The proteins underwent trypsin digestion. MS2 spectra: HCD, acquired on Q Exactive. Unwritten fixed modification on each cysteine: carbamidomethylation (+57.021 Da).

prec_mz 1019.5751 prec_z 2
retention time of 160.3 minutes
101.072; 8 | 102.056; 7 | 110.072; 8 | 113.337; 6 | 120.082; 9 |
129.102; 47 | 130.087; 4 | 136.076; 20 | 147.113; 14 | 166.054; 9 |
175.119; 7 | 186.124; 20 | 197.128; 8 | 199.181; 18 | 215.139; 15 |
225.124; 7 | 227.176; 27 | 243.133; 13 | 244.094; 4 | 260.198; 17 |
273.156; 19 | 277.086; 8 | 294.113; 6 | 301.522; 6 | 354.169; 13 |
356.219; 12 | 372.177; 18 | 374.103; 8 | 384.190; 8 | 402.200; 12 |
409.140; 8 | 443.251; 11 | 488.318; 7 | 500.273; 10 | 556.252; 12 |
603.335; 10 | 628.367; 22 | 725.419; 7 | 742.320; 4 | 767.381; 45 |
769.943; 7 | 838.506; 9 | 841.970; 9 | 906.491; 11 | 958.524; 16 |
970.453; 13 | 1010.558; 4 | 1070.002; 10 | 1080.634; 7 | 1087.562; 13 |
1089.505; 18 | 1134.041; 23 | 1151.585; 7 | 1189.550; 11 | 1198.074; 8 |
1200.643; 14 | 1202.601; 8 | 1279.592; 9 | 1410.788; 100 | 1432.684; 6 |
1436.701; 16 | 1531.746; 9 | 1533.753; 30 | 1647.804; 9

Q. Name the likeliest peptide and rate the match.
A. LLESGKPILEGNALDEVLK
Certainty: 99%

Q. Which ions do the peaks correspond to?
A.
* 102.06 = immonium E
* 129.10 = y1-H2O
* 130.09 = y1-NH3
* 147.11 = y1
* 199.18 = a2
* 227.18 = b2
* 260.20 = y2
* 273.16 = int SGK
* 356.22 = b3
* 402.20 = int ESGK
* 443.25 = b4
* 500.27 = b5
* 603.34 = y5
* 628.37 = b6
* 725.42 = b7
* 769.94 = y14^2
* 838.51 = b8
* 841.97 = y16^2
* 906.49 = y17^2
* 958.52 = y9
* 1080.63 = b10
* 1087.56 = y10
* 1200.64 = y11
* 1410.79 = y13